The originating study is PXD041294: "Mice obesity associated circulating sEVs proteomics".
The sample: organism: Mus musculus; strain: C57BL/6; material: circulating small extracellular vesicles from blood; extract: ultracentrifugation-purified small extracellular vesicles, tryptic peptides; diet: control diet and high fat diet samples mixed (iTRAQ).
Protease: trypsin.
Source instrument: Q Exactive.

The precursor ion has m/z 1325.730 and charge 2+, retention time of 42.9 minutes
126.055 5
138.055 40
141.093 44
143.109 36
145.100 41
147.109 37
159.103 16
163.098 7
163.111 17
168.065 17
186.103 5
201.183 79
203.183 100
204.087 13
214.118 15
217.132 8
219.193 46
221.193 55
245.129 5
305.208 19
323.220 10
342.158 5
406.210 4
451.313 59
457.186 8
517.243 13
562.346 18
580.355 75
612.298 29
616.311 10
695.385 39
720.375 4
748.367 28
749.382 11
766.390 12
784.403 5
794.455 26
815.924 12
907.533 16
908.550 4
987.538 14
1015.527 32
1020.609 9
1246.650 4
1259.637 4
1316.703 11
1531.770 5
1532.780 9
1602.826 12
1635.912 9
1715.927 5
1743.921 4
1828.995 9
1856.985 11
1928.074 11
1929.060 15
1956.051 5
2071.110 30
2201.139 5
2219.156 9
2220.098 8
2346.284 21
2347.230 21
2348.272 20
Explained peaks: y1 = 451.31; y2 = 580.36; y3 = 695.39; y4 = 794.46; y5 = 907.53; y6 = 1020.61; y12 = 1635.91; b2 = 214.12; b6 = 748.37; b9 = 1015.53; b11 = 1259.64; b14 = 1531.77; b14++ = 766.39; b15++ = 815.92; b16 = 1743.92; b17 = 1856.99; b18 = 1956.05; b19 = 2071.11; y2-H2O = 562.35; a6 = 720.38; a17 = 1829.00; a18 = 1928.07; parent-H2O++ = 1316.70; b14 isotope = 1532.78
Peptide: VNTNYRPGLPFSGQVLLVDEK(+304.21), 99%
PTMs: an iTRAQ 8-plex tag on K21; Molecular formula: C113[13C]7H192N31[15N]O35; Calculated mass: 2649.4433 Da; Intensity explained: 35%; Bond coverage: 11 of 20; Order not fixed by the main ion series: V1-N2, T3-R6, P7-L9, P10-F11, S12-Q14